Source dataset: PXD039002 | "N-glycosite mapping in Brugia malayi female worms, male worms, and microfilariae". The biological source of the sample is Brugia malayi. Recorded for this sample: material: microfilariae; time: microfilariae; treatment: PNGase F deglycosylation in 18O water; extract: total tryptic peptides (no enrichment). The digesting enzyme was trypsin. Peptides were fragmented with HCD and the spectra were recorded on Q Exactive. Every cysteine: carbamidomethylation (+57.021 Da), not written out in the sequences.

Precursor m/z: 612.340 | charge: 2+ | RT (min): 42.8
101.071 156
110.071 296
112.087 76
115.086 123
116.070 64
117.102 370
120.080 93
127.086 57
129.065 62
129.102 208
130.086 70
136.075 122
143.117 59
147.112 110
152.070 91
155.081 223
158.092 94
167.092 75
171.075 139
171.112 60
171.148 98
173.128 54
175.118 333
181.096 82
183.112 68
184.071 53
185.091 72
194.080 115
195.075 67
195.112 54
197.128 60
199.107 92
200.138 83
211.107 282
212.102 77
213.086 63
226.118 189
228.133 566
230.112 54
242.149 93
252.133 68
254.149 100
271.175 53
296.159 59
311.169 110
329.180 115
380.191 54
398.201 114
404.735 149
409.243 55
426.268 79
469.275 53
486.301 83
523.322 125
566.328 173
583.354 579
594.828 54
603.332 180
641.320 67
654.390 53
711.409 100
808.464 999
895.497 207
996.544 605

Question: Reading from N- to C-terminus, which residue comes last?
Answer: R, that is, arginine.

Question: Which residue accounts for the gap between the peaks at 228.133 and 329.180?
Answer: Taking the difference yields 101.047, in agreement with threonine (T), residue mass 101.048.

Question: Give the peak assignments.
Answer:
175.118	y1 +R
486.301	y4 +PTL
583.354	y5 +P
654.390	y6 +A
711.409	y7 +G
808.464	y8 +P
404.735	y8++
895.497	y9 +S
996.544	y10 +T
228.133	b2 +VQ
329.180	b3 +T
641.320	b7
158.092	y1-NH3
271.175	y2-NH3
469.275	y4-NH3
566.328	y5-NH3
211.107	b2-NH3
311.169	b3-H2O
398.201	b4-H2O
200.138	a2
603.332	prec-H2O++
127.086	internal-PG-CO
129.065	internal-GA
155.081	internal-PG
171.112	internal-PT-CO
181.096	internal-PT-H2O
185.091	internal-SP
195.112	internal-PP
199.107	internal-PT
212.102	internal-QT-H2O
226.118	internal-PGA
230.112	internal-QT
296.159	internal-PPT
409.243	internal-PPTL
101.071	imm. Q
112.087	imm. R-NH3

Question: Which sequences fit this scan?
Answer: VQTSPGAPPTLR
P(correct): 99%

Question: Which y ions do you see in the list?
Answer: y1, y4, y5, y6, y7, y8, y9 and y10.

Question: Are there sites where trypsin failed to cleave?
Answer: There are none.

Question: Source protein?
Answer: Phosphate carrier protein, mitochondrial (Bm13762, A0A0H5SBT6), residues 206 to 217.

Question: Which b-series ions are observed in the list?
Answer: b2, b3 and b7.